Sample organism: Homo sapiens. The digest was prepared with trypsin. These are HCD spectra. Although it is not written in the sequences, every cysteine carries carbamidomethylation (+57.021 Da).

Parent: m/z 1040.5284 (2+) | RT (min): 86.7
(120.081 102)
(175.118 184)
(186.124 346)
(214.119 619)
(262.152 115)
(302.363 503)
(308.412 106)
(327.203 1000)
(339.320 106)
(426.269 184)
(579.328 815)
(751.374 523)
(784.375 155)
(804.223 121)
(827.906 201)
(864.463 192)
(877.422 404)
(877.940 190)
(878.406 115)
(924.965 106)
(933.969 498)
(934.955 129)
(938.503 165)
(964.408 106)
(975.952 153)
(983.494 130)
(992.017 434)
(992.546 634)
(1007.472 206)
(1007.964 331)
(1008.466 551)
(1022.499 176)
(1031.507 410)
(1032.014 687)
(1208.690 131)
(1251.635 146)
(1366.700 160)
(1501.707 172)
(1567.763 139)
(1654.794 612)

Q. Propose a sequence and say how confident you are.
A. NVLVSSNDCVKLGDFGLSR
Confidence in the match: 99%

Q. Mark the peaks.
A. y1+ = 175.118, y2+ = 262.152, y5+ = 579.328, y7+ = 751.374, y8+ = 864.463, y9+ = 992.546, y11+ = 1251.635, y12+ = 1366.700, y14+ = 1567.763, y14++ = 784.375, y15+ = 1654.794, y15++ = 827.906, y16++ = 877.422, y17++ = 933.969, y18++ = 983.494, b2+ = 214.119, b3+ = 327.203, b4+ = 426.269, b14+ = 1501.707, y17-H2O++ = 924.965, a2+ = 186.124, p-H2O++ = 1031.507, p-NH3++ = 1032.014, F immonium = 120.081

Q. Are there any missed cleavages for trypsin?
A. 1; cleavage was missed after K11.

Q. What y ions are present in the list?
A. y1, y2, y5, y7, y8, y9, y11, y12, y14, y15, y16, y17 and y18.

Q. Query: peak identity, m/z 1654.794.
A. The peak at m/z 1654.794 is y15+: the last 15 residues (SSNDCVKLGDFGLSR), charge 1+.

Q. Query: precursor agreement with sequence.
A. The theoretical m/z is 1040.5282, which gives an error of +0.2 ppm.